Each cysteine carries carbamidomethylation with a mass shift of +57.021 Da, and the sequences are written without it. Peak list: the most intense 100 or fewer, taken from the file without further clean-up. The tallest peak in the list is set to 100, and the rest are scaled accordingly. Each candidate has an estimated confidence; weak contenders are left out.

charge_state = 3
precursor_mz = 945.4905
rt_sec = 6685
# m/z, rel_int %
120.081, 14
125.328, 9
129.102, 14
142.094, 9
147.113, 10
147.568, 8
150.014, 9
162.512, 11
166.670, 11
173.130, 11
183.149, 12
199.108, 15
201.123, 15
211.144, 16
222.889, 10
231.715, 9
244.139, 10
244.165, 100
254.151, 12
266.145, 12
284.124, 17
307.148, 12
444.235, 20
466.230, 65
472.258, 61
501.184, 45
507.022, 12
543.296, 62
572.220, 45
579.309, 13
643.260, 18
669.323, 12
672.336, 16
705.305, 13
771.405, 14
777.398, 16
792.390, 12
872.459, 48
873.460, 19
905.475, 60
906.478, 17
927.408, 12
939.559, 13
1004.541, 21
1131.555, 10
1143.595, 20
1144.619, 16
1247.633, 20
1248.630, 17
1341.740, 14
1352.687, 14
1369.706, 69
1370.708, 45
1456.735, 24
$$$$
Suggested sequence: LPPGVDPTQVSSSLSPEGTLTVEAPMPK, probability 99%
Modifications: none; Molecular formula: C124H204N30O43S; Theoretical neutral mass: 2833.4419 Da; Precursor error: +2.7 ppm; Observed mass: 2833.450 Da; Residues whose order the peaks leave open: L1-P2, P3-D6, P7-Q9, S11-L14, P16-E17, G18-L20, P25-M26
What each peak is:
129.102 → y1-H2O
147.113 → y1
173.130 → internal SL-CO
183.149 → a2
199.108 → internal PT
201.123 → internal SL
211.144 → b2
244.165 → y2
254.151 → internal PGV
284.124 → internal PEG
466.230 → internal PPGVD
472.258 → y4
543.296 → y5
579.309 → b6
672.336 → y6
771.405 → y7
872.459 → y8
873.460 → y8 isotope
905.475 → b9
906.478 → b9 isotope
1004.541 → b10
1143.595 → y11
1247.633 → b13-H2O
1248.630 → b13-H2O isotope
1352.687 → y13-NH3
1369.706 → y13
1370.708 → y13 isotope
1456.735 → y14

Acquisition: Taxon: Homo sapiens. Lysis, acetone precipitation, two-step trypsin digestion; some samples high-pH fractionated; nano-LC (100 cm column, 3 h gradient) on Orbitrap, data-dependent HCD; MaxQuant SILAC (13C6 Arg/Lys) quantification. Method used for fragmentation: HCD.